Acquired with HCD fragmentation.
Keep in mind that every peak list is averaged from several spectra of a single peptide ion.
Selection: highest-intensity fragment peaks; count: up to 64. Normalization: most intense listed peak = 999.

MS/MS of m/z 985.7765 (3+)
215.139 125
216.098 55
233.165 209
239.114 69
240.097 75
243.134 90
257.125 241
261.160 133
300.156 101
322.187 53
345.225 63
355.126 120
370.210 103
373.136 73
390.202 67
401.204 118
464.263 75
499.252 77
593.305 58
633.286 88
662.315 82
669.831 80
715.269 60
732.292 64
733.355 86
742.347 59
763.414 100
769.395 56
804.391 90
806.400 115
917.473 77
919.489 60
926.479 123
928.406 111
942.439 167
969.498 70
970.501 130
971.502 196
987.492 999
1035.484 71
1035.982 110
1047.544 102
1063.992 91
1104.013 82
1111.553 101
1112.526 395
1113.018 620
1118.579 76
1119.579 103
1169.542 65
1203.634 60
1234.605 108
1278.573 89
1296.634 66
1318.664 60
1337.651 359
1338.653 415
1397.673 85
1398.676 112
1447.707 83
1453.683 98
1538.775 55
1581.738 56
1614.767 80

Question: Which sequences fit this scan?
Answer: {"ADLTGC[+57.0215]NPGWGC[+57.0215]EGAINHQLAAYELTH": "99%"}

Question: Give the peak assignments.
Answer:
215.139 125 ?
216.098 55 ?
233.165 209 ?
239.114 69 y_2-H2O
240.097 75 ?
243.134 90 ?
257.125 241 y_2
261.160 133 ?
300.156 101 b_3
322.187 53 ?
345.225 63 ?
355.126 120 ?
370.210 103 y_3
373.136 73 ?
390.202 67 ?
401.204 118 b_4
464.263 75 ?
499.252 77 y_4
593.305 58 ?
633.286 88 ?
662.315 82 y_5
669.831 80 ?
715.269 60 b_7-NH3
732.292 64 b_7
733.355 86 y_6
742.347 59 ?
763.414 100 ?
769.395 56 y_14^2
804.391 90 y_7
806.400 115 ?
917.473 77 y_8
919.489 60 ?
926.479 123 ?
928.406 111 ?
942.439 167 y_17^2
969.498 70 ?
970.501 130 ?
971.502 196 ?
987.492 999 ?
1035.484 71 y_18^2
1035.982 110 y_18^2+i
1047.544 102 ?
1063.992 91 y_19^2
1104.013 82 y_20-NH3^2
1111.553 101 ?
1112.526 395 y_20^2
1113.018 620 y_20^2+i
1118.579 76 ?
1119.579 103 ?
1169.542 65 y_21^2
1203.634 60 ?
1234.605 108 ?
1278.573 89 ?
1296.634 66 y_11
1318.664 60 ?
1337.651 359 ?
1338.653 415 ?
1397.673 85 ?
1398.676 112 ?
1447.707 83 ?
1453.683 98 ?
1538.775 55 ?
1581.738 56 ?
1614.767 80 ?